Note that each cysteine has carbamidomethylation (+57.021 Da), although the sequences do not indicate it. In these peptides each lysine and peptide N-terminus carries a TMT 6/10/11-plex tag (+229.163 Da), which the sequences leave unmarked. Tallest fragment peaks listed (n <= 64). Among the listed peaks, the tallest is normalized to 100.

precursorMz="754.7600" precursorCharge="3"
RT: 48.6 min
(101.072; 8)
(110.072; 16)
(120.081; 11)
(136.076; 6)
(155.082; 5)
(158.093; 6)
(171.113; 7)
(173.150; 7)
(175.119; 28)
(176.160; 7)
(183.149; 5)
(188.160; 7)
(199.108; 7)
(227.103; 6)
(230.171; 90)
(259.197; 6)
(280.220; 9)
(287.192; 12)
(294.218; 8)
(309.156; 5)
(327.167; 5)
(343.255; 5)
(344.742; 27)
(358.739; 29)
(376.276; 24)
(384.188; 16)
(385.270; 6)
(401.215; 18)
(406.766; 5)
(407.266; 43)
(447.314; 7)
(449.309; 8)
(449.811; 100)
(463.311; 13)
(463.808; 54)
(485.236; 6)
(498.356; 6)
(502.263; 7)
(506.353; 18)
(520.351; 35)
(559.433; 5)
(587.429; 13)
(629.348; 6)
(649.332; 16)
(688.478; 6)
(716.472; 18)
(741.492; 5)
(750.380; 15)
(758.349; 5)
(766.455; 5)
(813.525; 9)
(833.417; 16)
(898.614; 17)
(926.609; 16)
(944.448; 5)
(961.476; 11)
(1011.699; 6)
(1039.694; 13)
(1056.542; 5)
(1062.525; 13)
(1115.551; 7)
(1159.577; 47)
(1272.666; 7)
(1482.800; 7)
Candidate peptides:
- KEPILPTQM[Oxidation]TFTPER, 0.99
Mods: oxidation on M9 | Error: +3.8 ppm | Intensity explained: 63% | Cleavages seen: 10 of 14 | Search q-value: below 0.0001 | Protein: Cardiomyopathy-associated protein 5 (Cmya5, Q70KF4) | Position in protein: 779-793 | Measured neutral mass: 2261.258 Da | Residues whose order the peaks leave open: P6-M9, P13-E14
Ions assigned:
  175.119 y1
  401.215 y3
  502.263 y4
  649.332 y5
  750.380 y6
  587.429 b1
  294.218 b1^2+
  716.472 b2
  358.739 b2^2+
  813.525 b3
  407.266 b3^2+
  926.609 b4
  463.808 b4^2+
  1039.694 b5
  520.351 b5^2+
  158.093 y1-17
  384.188 y3-17
  485.236 y4-17
  833.417 y7-64
  961.476 y8-64
  1062.525 y9-64
  1159.577 y10-64
  1272.666 y11-64
  1482.800 y13-64
  559.433 a1
  688.478 a2
  898.614 a4
  1011.699 a5
  309.156 internal-PTQ-18
  327.167 internal-PTQ
  101.072 Q immonium
  120.081 F immonium
  230.171 intact tag

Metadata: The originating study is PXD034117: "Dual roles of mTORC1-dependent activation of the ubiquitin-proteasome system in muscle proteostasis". Sample organism: Mus musculus. Experimental condition: material: skeletal muscle. Enzymatic digestion was performed using trypsin. MS instrument: Q Exactive HF.